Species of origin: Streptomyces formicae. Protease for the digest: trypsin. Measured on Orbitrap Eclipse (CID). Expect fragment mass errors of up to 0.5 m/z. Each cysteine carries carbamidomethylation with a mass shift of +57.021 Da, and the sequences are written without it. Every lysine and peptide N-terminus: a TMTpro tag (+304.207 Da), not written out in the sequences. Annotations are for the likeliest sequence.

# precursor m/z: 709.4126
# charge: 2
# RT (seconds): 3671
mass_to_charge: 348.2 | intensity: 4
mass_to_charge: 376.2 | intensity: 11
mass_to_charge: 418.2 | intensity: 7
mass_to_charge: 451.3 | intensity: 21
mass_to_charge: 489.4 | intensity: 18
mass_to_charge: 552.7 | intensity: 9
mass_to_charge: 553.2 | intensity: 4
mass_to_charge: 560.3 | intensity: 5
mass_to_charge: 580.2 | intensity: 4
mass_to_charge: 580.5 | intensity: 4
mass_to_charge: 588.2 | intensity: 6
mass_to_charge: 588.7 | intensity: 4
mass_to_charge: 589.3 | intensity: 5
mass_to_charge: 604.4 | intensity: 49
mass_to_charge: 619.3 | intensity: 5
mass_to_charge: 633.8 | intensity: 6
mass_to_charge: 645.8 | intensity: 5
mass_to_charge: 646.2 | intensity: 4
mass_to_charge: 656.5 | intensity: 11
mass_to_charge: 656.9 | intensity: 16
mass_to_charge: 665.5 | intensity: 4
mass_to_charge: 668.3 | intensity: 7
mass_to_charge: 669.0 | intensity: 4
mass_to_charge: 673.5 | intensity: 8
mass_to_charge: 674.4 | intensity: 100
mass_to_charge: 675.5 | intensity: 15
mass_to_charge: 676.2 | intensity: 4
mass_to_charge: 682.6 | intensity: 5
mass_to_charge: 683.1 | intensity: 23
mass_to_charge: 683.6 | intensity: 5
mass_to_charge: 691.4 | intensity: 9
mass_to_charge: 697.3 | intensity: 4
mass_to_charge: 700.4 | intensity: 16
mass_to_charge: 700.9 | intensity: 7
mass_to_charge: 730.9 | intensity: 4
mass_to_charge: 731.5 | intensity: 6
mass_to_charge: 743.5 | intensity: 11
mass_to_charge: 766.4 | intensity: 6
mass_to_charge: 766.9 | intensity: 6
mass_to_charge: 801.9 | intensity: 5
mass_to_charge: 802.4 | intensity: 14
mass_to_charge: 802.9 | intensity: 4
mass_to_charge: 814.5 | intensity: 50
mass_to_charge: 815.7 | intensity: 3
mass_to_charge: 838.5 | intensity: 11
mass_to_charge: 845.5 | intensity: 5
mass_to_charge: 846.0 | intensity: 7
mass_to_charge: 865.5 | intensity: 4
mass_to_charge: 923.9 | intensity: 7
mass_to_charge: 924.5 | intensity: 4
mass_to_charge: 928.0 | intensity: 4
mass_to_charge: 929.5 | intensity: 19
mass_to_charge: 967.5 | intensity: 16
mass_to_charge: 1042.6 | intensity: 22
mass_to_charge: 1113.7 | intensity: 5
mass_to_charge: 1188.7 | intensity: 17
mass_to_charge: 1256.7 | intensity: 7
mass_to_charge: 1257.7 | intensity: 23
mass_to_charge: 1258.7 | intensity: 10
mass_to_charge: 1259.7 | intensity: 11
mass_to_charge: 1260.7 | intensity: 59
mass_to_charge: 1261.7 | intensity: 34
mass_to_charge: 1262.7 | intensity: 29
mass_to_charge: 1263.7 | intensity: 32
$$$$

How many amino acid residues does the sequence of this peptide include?
7 residues long.

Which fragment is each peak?
376.2: b1
451.3: y1
489.4: b2
580.5: y2
604.4: b3
700.4: p-18(2+)
743.5: y3
814.5: y4
815.7: y4 13C
838.5: b5
929.5: y5
967.5: b6
1042.6: y6

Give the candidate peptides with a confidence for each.
ALDAYEK 99%

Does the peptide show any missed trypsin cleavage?
No site was missed.

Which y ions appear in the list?
y1, y2, y3, y4, y5 and y6.

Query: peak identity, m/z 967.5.
The peak at m/z 967.5 is the ion b6, which here means the first 6 residues (ALDAYE), charge 1+.

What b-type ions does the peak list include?
b1, b2, b3, b5 and b6.